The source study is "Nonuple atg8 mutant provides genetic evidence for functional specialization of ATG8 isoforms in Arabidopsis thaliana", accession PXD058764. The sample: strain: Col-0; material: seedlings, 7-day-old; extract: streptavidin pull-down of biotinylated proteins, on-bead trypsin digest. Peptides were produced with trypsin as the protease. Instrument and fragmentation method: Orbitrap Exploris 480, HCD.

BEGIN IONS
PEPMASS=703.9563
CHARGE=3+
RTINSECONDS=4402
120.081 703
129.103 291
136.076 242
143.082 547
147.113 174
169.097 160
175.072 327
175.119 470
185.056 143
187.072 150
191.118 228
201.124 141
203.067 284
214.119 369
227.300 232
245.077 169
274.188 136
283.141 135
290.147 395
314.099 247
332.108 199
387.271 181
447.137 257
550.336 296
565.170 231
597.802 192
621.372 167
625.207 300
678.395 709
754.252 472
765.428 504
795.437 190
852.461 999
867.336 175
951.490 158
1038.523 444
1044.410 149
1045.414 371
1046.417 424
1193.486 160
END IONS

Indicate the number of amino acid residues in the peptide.
The peptide is 19 residues long.

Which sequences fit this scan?
DSEDFSDEM[Oxidation]GESSGAYIVR (prob. 0.99)

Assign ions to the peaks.
y8 (852.461), y6 (678.395), immonium F (120.081), y7 (765.428), y1 (175.119), y10 (1038.523), a2 (175.072), y4 (550.336), b2 (203.067), b4 (447.137), b3-18 (314.099), immonium Y (136.076), b3 (332.108), y3 (387.271), internal ED (245.077), y5 (621.372), internal GE (187.072), b2-18 (185.056), y2 (274.188)

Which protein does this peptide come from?
Sucrose-phosphate synthase 1 (SPS1, Q94BT0), residues 242 to 260.